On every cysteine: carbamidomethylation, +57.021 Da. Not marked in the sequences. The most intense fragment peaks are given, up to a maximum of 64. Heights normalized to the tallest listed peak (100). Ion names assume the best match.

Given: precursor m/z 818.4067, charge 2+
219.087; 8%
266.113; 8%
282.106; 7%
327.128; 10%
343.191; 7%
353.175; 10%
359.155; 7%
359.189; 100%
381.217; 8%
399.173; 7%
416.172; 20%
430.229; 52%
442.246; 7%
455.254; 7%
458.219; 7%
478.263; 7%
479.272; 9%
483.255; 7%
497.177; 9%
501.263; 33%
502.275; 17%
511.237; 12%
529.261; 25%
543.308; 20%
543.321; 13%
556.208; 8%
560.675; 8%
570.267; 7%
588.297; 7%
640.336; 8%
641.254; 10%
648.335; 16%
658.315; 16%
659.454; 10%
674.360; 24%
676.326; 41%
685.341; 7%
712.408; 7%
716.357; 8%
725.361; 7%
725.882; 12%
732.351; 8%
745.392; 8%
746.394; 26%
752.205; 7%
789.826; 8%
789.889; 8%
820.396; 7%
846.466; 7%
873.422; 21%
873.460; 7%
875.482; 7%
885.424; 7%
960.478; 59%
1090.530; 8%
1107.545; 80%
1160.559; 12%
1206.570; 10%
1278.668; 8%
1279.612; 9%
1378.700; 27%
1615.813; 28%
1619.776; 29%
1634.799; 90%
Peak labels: {"y3+ +PDK": 359.189, "y4+ +A": 430.229, "y5+ +I": 543.308, "y6+ +M": 674.360, "y7+ +A": 745.392, "y8+ +Q": 873.460, "y9+ +S": 960.478, "y10+ +F": 1107.545, "y13+ +TGL": 1378.700, "y14++ +A": 725.361, "y15++ +Q[+0.9840]": 789.889, "b4+": 359.155, "b5+ +G": 416.172, "b6+ +L": 529.261, "b7+ +F": 676.326, "b12+": 1206.570, "y10-NH3+": 1090.530, "y14-H2O++": 716.357, "b7-H2O+": 658.315, "b9-H2O+": 873.422, "a6+": 501.263, "a7+": 648.335}
Top hit: GQ[+0.9840]ATGLFSQAMIAPDK, probability 0.98
Modified residues: deamidation on Q2
Theoretical neutral mass: 1634.7974 Da
Precursor error: +0.9 ppm
Explained intensity: 55%
Backbone bonds with an ion: 13 of 15
Source protein: 4-hydroxyphenylpyruvate dioxygenase (CCNA_02616, A0A0H3CB33)
Residues: 197-212
Protein's organism: Caulobacter vibrioides
Order not shown by the fragments: P14-K16

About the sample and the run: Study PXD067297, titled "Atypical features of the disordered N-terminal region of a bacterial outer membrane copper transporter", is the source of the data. Source species: Caulobacter vibrioides NA1000. For digestion, trypsin was used. MS/MS acquired on timsTOF Pro.